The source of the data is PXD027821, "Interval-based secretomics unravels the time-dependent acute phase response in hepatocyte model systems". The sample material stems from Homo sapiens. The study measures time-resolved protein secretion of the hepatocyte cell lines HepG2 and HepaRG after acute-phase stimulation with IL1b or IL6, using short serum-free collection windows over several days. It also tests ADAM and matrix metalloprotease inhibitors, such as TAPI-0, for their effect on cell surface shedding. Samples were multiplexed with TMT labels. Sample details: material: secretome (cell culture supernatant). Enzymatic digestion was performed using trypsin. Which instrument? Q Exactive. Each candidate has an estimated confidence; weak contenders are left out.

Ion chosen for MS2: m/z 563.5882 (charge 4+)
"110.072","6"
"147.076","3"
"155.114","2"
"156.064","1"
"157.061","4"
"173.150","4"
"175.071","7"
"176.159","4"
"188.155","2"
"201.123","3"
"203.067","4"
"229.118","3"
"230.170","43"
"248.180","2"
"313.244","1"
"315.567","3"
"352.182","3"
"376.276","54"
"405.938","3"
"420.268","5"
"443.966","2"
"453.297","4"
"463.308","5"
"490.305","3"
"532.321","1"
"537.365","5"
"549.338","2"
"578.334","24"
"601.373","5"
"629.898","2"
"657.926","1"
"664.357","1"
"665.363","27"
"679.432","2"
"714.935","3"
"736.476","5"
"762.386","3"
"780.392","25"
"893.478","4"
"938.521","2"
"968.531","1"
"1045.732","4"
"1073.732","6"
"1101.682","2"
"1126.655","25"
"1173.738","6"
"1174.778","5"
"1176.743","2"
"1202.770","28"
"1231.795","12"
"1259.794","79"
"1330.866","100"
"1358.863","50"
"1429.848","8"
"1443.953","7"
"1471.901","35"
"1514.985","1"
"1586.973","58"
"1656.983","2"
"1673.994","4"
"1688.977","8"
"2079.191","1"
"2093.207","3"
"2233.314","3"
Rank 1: [+229.1629]-K[+229.1629]K[+229.1629]EEGVIDSSDK[+229.1629] [almost certain, 99%]
PTMs: a TMT 6/10/11-plex tag on the N-terminus, a TMT 6/10/11-plex tag on K1, a TMT 6/10/11-plex tag on K2 and a TMT 6/10/11-plex tag on K12 | Chemical formula: C87[13C]16H175N19[15N]4O31 | Calculated monoisotopic mass: 2250.3243 Da | Precursor mass error: -0.2 ppm | From protein: Eukaryotic translation initiation factor 5 (EIF5, P55010) | Protein's organism: Homo sapiens | Observed mass: 2250.324 Da | Residues whose order the peaks leave open: K1-K2, S10-D11
Assignments:
int SS-CO 147.076
int SS-H2O 157.061
int SS 175.071
int ID-CO 201.123
int DS 203.067
int ID 229.118
intact tag 230.170
b2+++ 315.567
y1+ 376.276
b3++ 537.365
y3+ 578.334
y4+ 665.363
b7++ 736.476
y5-H2O+ 762.386
y5+ 780.392
y6+ 893.478
a3+ 1045.732
b3+ 1073.732
a4+ 1174.778
b4+ 1202.770
a5+ 1231.795
b5+ 1259.794
a6+ 1330.866
b6+ 1358.863
b8+ 1586.973
b9-NH3+ 1656.983
b9+ 1673.994